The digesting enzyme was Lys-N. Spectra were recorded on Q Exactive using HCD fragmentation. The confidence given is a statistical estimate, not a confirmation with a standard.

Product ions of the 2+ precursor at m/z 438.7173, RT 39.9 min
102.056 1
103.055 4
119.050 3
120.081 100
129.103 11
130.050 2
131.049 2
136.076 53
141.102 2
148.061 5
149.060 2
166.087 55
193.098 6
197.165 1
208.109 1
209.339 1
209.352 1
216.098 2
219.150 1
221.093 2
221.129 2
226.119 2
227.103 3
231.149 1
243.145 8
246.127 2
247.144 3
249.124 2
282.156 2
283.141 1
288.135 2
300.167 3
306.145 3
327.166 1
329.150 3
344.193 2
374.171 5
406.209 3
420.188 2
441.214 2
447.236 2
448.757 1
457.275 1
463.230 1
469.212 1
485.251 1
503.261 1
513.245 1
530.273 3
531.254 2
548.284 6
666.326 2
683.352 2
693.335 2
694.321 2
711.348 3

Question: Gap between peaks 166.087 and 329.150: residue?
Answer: The gap equals 163.063 and corresponds to tyrosine (Y), which has a residue mass of 163.063.

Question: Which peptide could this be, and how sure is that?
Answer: KNTFGYF (prob. 0.95)

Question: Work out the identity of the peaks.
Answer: 120.08 (F immonium) | 166.09 (y1) | 136.08 (Y immonium) | 243.15 (b2) | 193.10 (internal GY-CO) | 548.28 (b5) | 530.27 (b5-H2O) | 711.35 (b6) | 329.15 (y2) | 306.15 (internal TFG) | 216.10 (internal NT) | 221.13 (internal TF-CO) | 683.35 (a6) | 420.19 (internal NTFG) | 344.19 (b3) | 249.12 (internal TF) | 226.12 (b2-NH3) | 531.25 (b5-NH3) | 694.32 (b6-NH3) | 288.14 (internal TFG-H2O) | 221.09 (internal GY) | 693.34 (b6-H2O) | 327.17 (b3-NH3) | 469.21 (internal TFGY)